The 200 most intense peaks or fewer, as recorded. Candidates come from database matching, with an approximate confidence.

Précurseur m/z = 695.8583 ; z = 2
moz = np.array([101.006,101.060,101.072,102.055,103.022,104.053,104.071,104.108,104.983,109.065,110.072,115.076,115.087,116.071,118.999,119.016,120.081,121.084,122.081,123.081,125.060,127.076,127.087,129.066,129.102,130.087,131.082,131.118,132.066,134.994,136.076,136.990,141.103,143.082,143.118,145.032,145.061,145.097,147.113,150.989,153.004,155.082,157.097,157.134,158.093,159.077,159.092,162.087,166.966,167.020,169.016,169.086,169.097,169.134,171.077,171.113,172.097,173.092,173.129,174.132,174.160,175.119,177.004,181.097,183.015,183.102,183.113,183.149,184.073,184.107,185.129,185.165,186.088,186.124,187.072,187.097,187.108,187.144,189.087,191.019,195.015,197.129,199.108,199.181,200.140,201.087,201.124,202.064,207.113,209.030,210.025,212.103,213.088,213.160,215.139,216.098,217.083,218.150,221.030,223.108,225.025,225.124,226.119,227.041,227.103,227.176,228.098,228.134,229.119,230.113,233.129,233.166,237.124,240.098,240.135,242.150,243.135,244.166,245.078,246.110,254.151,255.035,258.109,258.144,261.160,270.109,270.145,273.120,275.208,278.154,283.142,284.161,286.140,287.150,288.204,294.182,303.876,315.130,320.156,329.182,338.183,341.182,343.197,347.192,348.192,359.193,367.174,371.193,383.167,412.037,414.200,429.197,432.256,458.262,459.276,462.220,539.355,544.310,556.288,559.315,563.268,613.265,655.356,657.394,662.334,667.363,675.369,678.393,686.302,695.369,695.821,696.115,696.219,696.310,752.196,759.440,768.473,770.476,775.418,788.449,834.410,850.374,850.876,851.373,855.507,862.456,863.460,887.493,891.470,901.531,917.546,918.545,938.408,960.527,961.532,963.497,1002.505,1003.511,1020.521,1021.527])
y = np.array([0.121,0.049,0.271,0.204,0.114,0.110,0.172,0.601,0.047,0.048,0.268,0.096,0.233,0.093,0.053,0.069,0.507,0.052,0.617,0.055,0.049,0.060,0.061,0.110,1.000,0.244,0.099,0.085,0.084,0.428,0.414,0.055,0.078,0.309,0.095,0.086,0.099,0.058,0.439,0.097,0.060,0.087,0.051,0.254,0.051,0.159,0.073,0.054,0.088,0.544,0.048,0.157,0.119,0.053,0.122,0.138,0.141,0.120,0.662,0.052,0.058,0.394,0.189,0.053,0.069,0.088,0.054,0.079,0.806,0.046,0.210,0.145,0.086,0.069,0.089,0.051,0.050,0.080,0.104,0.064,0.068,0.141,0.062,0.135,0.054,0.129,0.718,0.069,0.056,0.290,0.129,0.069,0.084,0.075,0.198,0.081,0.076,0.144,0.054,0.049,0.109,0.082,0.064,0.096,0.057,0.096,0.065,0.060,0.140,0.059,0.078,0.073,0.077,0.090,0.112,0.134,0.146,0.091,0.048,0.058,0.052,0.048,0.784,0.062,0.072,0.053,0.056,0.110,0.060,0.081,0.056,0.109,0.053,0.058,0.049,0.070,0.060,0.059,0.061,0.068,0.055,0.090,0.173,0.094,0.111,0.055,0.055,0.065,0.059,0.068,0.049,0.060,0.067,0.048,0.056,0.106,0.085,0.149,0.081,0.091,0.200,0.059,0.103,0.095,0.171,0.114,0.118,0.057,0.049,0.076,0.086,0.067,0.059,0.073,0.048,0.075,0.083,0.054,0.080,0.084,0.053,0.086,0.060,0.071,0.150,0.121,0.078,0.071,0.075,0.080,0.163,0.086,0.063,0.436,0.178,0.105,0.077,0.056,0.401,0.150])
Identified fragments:
147.113: y1 +K
218.150: y2 +A
347.192: y3 +E
462.220: y4 +D
563.268: y5 +T
662.334: y6 +V
775.418: y7 +I
862.456: y8 +S
963.497: y9 +T
1020.521: y10 +G
143.082: b2 +AA
258.109: b3 +D
371.193: b4 +I
129.102: y1-H2O
130.087: y1-NH3
200.140: y2-H2O
201.124: y2-NH3
329.182: y3-H2O
1002.505: y10-H2O
240.098: b3-H2O
115.087: a2
230.113: a3
343.197: a4
228.098: int. GTS-H2O
246.110: int. GTS
286.140: int. DIG
359.193: int. IGTS
102.055: imm. E
863.460: y8+i
1003.511: y10-H2O+i
1021.527: y10+i
Ranking:
1. AADIGTSIVTDEAK, probability 99%
Modified residues: none
Theoretical neutral mass: 1389.6987 Da
Error: +2.4 ppm
Share of listed intensity explained: 25%
Cleavages seen: 12 of 13
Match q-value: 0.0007
Measured neutral mass: 1389.702 Da
Order not shown by the fragments: none

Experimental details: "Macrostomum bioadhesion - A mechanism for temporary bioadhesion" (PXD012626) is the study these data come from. Species of origin: Macrostomum lignano. Recorded for this sample: strain: DV1. Proteins were cut into peptides with trypsin. Fragmentation was carried out by HCD, with Q Exactive as the instrument.